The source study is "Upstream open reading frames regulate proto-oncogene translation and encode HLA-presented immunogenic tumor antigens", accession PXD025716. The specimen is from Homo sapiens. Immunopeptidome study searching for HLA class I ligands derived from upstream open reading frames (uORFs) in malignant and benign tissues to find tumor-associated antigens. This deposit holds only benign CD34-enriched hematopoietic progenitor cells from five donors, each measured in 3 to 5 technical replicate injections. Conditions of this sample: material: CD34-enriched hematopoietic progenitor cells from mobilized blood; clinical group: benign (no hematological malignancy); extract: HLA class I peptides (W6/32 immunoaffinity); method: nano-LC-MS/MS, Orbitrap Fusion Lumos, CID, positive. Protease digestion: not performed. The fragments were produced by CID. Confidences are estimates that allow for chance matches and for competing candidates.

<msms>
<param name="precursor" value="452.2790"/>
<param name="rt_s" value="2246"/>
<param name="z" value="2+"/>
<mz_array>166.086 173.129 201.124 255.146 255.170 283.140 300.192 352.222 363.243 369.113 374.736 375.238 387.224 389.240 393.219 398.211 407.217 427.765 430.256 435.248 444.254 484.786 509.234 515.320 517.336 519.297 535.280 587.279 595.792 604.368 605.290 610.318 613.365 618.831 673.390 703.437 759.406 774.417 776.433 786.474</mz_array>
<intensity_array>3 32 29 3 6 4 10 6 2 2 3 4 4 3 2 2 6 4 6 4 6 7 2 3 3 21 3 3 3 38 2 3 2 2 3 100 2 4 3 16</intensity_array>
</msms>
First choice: SLVSKGTLV
Reliability: 0.99
Runners-up: -
PTMs: none
Formula: C40H74N10O13
Calculated mass: 902.5437 Da
Precursor mass error: -0.3 ppm
Bonds covered: 6 of 8
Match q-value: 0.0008
Observed mass: 902.543 Da
Labelled peaks:
703.437  y7
604.368  y6
173.129  a2
201.124  b2
786.474  b8
300.192  b3
352.222  y7 2+
387.224  b4
673.390  b7
517.336  y5
515.320  b5
389.240  y4